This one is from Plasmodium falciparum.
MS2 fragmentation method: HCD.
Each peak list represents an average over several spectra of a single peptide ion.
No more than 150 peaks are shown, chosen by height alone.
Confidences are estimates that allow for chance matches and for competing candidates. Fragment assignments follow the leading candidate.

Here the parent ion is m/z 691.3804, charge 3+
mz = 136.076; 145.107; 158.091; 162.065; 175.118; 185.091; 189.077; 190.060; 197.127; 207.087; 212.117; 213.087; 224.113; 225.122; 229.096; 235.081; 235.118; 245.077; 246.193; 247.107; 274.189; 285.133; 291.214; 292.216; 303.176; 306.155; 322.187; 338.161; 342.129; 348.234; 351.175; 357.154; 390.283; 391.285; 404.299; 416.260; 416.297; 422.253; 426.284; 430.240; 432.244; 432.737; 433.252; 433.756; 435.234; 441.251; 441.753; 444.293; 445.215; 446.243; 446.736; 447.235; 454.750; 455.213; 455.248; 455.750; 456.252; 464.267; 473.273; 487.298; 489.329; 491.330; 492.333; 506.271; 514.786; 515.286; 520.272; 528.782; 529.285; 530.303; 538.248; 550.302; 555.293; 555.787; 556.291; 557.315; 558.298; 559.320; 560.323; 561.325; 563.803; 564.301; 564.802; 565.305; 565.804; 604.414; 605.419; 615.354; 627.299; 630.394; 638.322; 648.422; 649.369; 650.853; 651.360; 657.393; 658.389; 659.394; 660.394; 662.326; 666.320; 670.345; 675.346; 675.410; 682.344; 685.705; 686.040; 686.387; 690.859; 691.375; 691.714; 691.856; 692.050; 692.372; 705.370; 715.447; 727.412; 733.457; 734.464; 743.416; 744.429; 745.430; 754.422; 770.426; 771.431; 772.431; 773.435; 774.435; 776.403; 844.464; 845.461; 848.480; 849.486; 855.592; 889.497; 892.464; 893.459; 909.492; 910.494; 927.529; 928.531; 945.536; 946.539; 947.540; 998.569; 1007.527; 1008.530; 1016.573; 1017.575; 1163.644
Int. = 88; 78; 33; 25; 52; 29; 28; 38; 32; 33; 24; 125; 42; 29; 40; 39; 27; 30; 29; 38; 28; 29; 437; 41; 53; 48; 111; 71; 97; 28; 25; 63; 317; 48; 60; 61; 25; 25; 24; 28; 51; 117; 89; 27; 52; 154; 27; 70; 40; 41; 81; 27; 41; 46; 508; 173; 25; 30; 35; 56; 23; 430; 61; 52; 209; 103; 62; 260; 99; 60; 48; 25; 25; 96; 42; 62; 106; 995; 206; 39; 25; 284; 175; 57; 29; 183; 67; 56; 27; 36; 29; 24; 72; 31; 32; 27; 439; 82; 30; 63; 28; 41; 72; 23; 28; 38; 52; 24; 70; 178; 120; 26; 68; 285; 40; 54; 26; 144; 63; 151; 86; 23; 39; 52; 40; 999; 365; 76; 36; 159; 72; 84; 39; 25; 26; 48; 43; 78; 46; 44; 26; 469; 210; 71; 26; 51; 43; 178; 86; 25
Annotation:
291.214  y1 +K[+144.1021]
390.283  y2 +V
491.330  y3 +T
604.414  y4 +L
733.457  y5 +E
848.480  y6 +D
945.536  y7 +P
473.273  y7^2
1016.573  y8 +A
1163.644  y9 +F
650.853  y10^2 +H
444.293  b3 +[+144.1021]-VSL
559.320  b4 +D
658.389  b5 +V
772.431  b6 +N
909.492  b7 +H
455.248  b7^2
528.782  b8^2 +F
564.301  b9^2 +A
670.345  b11^2 +PD
274.189  y1-NH3
715.447  y5-H2O
927.529  y7-H2O
464.267  y7-H2O^2
998.569  y8-H2O
426.284  b3-H2O
754.422  b6-H2O
892.464  b7-NH3
446.243  b7-H2O^2
446.736  b7-NH3^2
520.272  b8-NH3^2
555.293  b9-H2O^2
555.787  b9-NH3^2
416.297  a3
630.394  a5
744.429  a6
685.705  p-NH3^3
691.375  p^3
185.091  internal-PD-CO
213.087  internal-PD
245.077  internal-DE
285.133  internal-HF
342.129  internal-PDE
351.175  internal-VNH
455.213  internal-PDEL
145.107  whole tag
292.216  y1 13C
391.285  y2 13C
447.235  b7-NH3^2 13C
455.750  b7^2 13C
456.252  b7^2 13C2
492.333  y3 13C
529.285  b8^2 13C
556.291  b9-NH3^2 13C
560.323  b4 13C
561.325  b4 13C2
564.802  b9^2 13C
565.305  b9^2 13C2
565.804  b9^2 13C3
605.419  y4 13C
651.360  y10^2 13C
659.394  b5 13C
660.394  b5 13C2
686.040  p-NH3^3 13C
691.714  p^3 13C
692.050  p^3 13C2
734.464  y5 13C
745.430  a6 13C
773.435  b6 13C
774.435  b6 13C2
849.486  y6 13C
893.459  b7-NH3 13C
910.494  b7 13C
928.531  y7-H2O 13C
946.539  y7 13C
947.540  y7 13C2
1017.575  y8 13C
Sequence: [+144.1021]-VSLDVNHFAPDELTVK[+144.1021] (prob. 99%)
Mods: an iTRAQ 4-plex tag on the N-terminus and an iTRAQ 4-plex tag on K16 | Formula: C88[13C]6H150N22[15N]2O28 | Calculated monoisotopic mass: 2071.1193 Da | Matched intensity: 71% | Bond coverage: 13 of 15 | Residues whose order the peaks leave open: V1-L3